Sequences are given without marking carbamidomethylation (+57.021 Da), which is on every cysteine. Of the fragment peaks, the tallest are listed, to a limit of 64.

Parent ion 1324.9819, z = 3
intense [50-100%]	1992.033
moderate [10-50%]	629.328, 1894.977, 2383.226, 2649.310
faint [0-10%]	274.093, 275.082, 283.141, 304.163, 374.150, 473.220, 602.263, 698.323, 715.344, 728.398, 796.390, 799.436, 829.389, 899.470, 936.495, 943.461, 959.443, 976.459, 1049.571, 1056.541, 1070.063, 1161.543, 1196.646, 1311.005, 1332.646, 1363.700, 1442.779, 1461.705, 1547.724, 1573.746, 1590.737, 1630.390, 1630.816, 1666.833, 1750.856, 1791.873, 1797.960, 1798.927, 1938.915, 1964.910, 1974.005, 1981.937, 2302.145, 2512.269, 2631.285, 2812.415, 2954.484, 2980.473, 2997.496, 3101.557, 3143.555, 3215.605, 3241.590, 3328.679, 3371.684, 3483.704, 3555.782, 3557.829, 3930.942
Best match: NCVVELNFGQK(+43.01)EEPFFPPPEEFVFIHAVPVEER
Reliability: fairly high
Precursor error: +1.2 ppm; Matched intensity: 75%; Protein: Heterogeneous nuclear ribonucleoprotein U-like protein 2 (HNRNPUL2, Q1KMD3); Position in protein: 407-439; Order not fixed by the main ion series: N1-C2, G9-Q10, P14-F15, P19-E21, F22-V23, P29-E31, E32-R33
Fragment assignments: 304.163 (y2); 629.328 (y5); 728.398 (y6); 799.436 (y7); 936.495 (y8); 1049.571 (y9); 1196.646 (y10); 1442.779 (y12); 899.470 (y15++); 1894.977 (y16); 1992.033 (y17); 1070.063 (y18++); 2383.226 (y20); 2512.269 (y21); 2812.415 (y23); 2997.496 (y25); 3371.684 (y28); 1750.856 (y29++); 275.082 (b2); 374.150 (b3); 473.220 (b4); 602.263 (b5); 715.344 (b6); 829.389 (b7); 976.459 (b8); 1161.543 (b10); 1332.646 (b11); 1590.737 (b13); 1981.937 (b16); 1974.005 (y17-H2O); 2980.473 (y25-NH3); 3241.590 (y27-NH3); 3483.704 (y29-NH3); 1791.873 (y30-NH3++); 698.323 (b6-NH3); 959.443 (b8-NH3); 1964.910 (b16-NH3)

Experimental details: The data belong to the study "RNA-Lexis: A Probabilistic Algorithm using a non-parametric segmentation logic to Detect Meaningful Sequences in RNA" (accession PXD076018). Taxonomy: Homo sapiens. Proteins were cut into peptides with trypsin. Instrument: Orbitrap Exploris 480. These are deconvoluted peaks, so an ion of higher charge, the precursor included, can appear at its 1+ m/z.